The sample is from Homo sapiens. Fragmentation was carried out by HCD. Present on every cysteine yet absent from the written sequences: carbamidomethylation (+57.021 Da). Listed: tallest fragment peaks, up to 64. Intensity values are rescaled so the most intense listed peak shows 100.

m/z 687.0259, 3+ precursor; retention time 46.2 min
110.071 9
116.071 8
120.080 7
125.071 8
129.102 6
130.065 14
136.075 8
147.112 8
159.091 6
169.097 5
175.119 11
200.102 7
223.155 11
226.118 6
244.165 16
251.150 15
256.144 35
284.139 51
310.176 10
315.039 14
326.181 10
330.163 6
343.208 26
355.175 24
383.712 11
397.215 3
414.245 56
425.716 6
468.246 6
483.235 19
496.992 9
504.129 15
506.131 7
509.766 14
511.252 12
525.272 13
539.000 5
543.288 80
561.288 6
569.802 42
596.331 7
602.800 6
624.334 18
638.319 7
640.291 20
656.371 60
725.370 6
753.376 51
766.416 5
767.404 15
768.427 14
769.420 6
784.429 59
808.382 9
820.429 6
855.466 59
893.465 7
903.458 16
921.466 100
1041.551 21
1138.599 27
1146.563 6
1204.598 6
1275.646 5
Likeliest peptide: LPGAEGVEPAPWAQLEAPAR [very high, 98%]
Modified residues: none; Formula: C93H143N25O28; Explained intensity: 75%; Backbone bonds with an ion: 12 of 19; Taxon: Homo sapiens
Fragment matches: {"y1 +R": 175.119, "y3 +PA": 343.208, "y4 +A": 414.245, "y5 +E": 543.288, "y6 +L": 656.371, "y7 +Q": 784.429, "y8 +A": 855.466, "y9 +W": 1041.551, "y10 +P": 1138.599, "y10(2+)": 569.802, "b5": 468.246, "b7 +GV": 624.334, "b8 +E": 753.376, "b10 +PA": 921.466, "b12 +PW": 1204.598, "b13 +A": 1275.646, "y3-NH3": 326.181, "y4-NH3": 397.215, "y7-H2O": 766.416, "y7-NH3": 767.404, "y7-H2O(2+)": 383.712, "y10-NH3(2+)": 561.288, "b10-H2O": 903.458, "a10": 893.465, "int. PA": 169.097, "int. AQ": 200.102, "int. PGA": 226.118, "int. PW-CO": 256.144, "int. PW": 284.139, "int. APW": 355.175, "int. PWAQ": 483.235, "int. PGAEGV": 511.252, "immonium W": 159.091}